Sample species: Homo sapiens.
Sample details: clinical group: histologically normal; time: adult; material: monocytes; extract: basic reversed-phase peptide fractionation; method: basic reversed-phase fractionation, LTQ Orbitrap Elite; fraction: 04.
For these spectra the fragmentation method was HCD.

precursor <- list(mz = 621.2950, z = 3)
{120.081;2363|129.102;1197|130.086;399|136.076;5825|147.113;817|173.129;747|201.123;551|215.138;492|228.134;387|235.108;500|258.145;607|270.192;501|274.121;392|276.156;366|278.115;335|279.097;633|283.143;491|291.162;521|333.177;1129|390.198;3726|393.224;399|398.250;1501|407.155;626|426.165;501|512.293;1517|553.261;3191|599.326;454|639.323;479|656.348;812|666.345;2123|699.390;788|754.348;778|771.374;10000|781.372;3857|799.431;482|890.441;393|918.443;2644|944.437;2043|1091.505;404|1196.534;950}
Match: RIQNSGDFYDLYGGEK
Posterior probability: 0.99
Formula: C82H120N22O28; Calculated mass: 1860.8642 Da; Precursor mass error: -0.6 ppm; Share of listed intensity explained: 90%; Measured neutral mass: 1860.863 Da; Residues whose order the peaks leave open: R1-I2
Identified fragments: b7 = 771.37; Y immonium = 136.08; y7 = 781.37; y4 = 390.20; y5 = 553.26; b8 = 918.44; F immonium = 120.08; y6 = 666.35; y8 = 944.44; b4 = 512.29; b3 = 398.25; y1-18 = 129.10; y3 = 333.18; b10 = 1196.53; y1 = 147.11; b6 = 656.35; b7-17 = 754.35; internal-YD = 279.10; internal-SGDF = 407.16; y2-18 = 258.15; b5-18^2 = 291.16; b2 = 270.19; internal-DFY = 426.17; b6-17 = 639.32; b5 = 599.33; y9 = 1091.51; y1-17 = 130.09; y2 = 276.16; internal-YGG = 278.12